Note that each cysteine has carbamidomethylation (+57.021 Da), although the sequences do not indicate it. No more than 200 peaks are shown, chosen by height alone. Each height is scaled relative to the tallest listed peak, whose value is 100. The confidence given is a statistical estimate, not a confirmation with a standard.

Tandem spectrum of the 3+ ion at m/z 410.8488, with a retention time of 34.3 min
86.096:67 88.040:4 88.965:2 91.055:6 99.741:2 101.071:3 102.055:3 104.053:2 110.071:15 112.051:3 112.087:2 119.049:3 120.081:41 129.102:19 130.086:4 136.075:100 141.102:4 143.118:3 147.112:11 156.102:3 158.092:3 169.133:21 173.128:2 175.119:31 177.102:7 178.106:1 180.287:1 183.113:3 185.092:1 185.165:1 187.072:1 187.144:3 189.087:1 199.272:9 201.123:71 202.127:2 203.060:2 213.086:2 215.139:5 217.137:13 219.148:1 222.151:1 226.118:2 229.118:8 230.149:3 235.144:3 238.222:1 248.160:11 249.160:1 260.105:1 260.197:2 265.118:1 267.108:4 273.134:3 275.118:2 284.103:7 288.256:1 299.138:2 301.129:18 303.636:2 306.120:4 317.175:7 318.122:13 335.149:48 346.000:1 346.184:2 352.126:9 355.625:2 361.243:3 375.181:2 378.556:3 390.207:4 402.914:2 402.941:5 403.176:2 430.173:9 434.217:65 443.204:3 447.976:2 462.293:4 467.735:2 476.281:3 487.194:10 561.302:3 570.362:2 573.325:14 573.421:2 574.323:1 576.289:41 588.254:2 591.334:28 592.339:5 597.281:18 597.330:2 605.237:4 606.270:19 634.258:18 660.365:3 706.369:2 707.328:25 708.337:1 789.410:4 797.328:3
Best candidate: YHEGFYVCR
Estimated confidence: 0.99
Modified residues: only the fixed ones
Molecular formula: C56H75N15O15S
Error: -3.4 ppm
Measured neutral mass: 1229.525 Da
Order not fixed by the main ion series: Y1-H2
Marked peaks:
102.055: imm(E)
110.071: imm(H)
112.087: imm(R-NH3)
120.081: imm(F)
136.075: imm(Y)
158.092: y1-NH3
175.119: y1
187.072: int(EG)
260.105: int(VC)
267.108: int(HE)
273.134: a2
301.129: b2
318.122: y2-NH3
335.149: y2
430.173: b3
434.217: y3
487.194: b4
597.281: y4
606.270: a5
634.258: b5
797.328: b6

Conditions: Taxonomy: Schistosoma mansoni. Sample details: material: esophageal fragment of adult worm; time: adult, 45 days after mouse infection. Digestion: trypsin. For these measurements the instrument was Q Exactive HF.